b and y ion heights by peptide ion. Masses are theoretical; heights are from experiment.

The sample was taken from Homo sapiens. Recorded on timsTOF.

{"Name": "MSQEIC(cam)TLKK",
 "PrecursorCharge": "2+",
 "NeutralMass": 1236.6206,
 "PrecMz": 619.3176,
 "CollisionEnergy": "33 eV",
 "ions": [[347.138,633,"b3"],[388.292,1000,"y3"],[489.340,570,"y4"],[649.370,969,"y5"],[762.454,391,"y6"],[891.497,469,"y7"],[1019.555,453,"y8"],[1106.587,516,"y9"]]}

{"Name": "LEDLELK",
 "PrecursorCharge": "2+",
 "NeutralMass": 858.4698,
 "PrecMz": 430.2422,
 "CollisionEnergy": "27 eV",
 "ions": [[243.134,466,"b2"],[260.197,373,"y2"],[358.161,407,"b3"],[389.239,1000,"y3"],[471.245,525,"b4"],[502.324,284,"y4"],[600.288,631,"b5"],[617.350,780,"y5"],[746.393,792,"y6"]]}

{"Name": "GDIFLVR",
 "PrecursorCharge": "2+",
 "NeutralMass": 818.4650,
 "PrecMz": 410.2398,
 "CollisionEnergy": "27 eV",
 "ions": [[274.187,491,"y2"],[286.140,69,"b3"],[387.271,311,"y3"],[433.208,86,"b4"],[534.340,1000,"y4"],[647.424,94,"y5"]]}

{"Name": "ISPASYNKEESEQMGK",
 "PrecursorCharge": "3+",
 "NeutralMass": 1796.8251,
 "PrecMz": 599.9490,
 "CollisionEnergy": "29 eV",
 "ions": [[533.248,735,"y9^2"],[590.269,319,"y10^2"],[671.801,595,"y11^2"],[679.308,234,"y6"],[715.317,389,"y12^2"],[732.336,1000,"b13^2"],[733.352,160,"b7"],[750.835,269,"y13^2"],[799.362,261,"y14^2"],[808.351,245,"y7"],[842.878,397,"y15^2"],[937.393,101,"y8"]]}

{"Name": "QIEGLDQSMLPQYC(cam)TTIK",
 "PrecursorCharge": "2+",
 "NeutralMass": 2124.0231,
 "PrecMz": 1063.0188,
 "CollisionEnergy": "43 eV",
 "ions": [[242.150,564,"b2"],[428.214,826,"b4"],[462.292,389,"y4"],[541.298,335,"b5"],[622.323,550,"y5"],[656.325,221,"b6"],[784.384,221,"b7"],[785.386,745,"y6"],[913.445,470,"y7"],[1002.456,1000,"b9"],[1010.498,450,"y8"],[1115.540,450,"b10"],[1123.582,235,"y9"],[1212.593,195,"b11"],[1254.622,335,"y10"],[1341.654,463,"y11"],[1469.713,456,"y12"],[1503.715,282,"b13"]]}

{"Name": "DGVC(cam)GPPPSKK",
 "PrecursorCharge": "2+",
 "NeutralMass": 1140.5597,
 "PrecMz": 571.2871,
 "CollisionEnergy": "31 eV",
 "ions": [[272.124,838,"b3"],[432.155,1000,"b4"],[459.293,961,"y4"],[489.176,708,"b5"],[556.345,292,"y5"],[586.229,562,"b6"],[653.398,531,"y6"],[683.282,415,"b7"],[710.420,554,"y7"],[867.367,615,"b9"],[870.450,785,"y8"],[969.519,261,"y9"]]}

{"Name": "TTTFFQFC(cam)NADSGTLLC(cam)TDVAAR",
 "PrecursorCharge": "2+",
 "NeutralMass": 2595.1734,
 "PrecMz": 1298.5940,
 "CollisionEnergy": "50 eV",
 "ions": [[246.156,328,"y2"],[317.193,285,"y3"],[416.262,336,"y4"],[451.219,570,"b4"],[531.289,319,"y5"],[598.287,277,"b5"],[632.336,255,"y6"],[726.346,217,"b6"],[792.367,1000,"y7"],[873.414,247,"b7"],[905.451,472,"y8"],[1018.535,230,"y9"],[1033.445,426,"b8"],[1119.583,255,"y10"],[1147.488,298,"b9"],[1176.604,128,"y11"],[1218.525,170,"b10"],[1263.636,196,"y12"],[1333.552,264,"b11"],[1378.663,149,"y13"],[1420.584,115,"b12"],[1449.700,196,"y14"],[1563.743,149,"y15"],[1578.653,157,"b14"]]}